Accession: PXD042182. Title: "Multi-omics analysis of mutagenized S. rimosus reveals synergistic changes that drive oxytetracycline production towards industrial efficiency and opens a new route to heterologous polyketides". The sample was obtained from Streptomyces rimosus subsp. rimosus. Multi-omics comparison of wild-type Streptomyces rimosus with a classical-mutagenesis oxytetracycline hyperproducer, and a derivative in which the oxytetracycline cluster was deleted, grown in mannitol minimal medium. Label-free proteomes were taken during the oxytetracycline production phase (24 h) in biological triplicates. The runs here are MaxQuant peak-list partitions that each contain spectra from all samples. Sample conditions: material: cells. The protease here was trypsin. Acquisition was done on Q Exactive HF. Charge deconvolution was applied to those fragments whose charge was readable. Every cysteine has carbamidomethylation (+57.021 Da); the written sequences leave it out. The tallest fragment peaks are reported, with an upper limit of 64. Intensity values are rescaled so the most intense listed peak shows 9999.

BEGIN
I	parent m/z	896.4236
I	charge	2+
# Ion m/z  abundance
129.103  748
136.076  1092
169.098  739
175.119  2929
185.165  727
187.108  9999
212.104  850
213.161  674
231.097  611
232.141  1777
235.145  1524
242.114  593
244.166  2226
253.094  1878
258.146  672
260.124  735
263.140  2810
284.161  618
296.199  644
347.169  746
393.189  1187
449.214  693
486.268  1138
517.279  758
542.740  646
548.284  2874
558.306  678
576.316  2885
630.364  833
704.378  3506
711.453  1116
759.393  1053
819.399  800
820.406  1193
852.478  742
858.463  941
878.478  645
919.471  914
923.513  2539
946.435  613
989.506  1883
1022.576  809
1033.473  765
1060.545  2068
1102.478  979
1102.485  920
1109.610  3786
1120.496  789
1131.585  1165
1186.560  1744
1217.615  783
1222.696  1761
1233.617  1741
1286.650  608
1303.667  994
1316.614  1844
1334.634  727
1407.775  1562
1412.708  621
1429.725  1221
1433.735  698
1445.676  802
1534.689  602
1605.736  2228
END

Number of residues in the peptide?
18 residues in total.

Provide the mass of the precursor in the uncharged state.
1790.833 Da = 2 × (m/z − 1.00728).

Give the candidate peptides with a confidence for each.
DHPVVPDDASSLTEAAPA
Certainty: confident

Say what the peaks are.
187.108 → y(2)
548.284 → b(5)
1605.736 → b(16)
253.094 → b(2)
1316.614 → b(13)-H2O
759.393 → y(8)
1102.478 → b(11)-H2O
1445.676 → b(14)-H2O
1120.496 → b(11)
1033.473 → b(10)
169.098 → y(2)-H2O
1334.634 → b(13)
449.214 → b(4)
258.146 → y(3)
296.199 → internal PVV
946.435 → b(9)
1534.689 → b(15)

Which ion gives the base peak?
m/z 187.108 is labelled y(2), which refers to the last 2 residues (PA), charge 1+.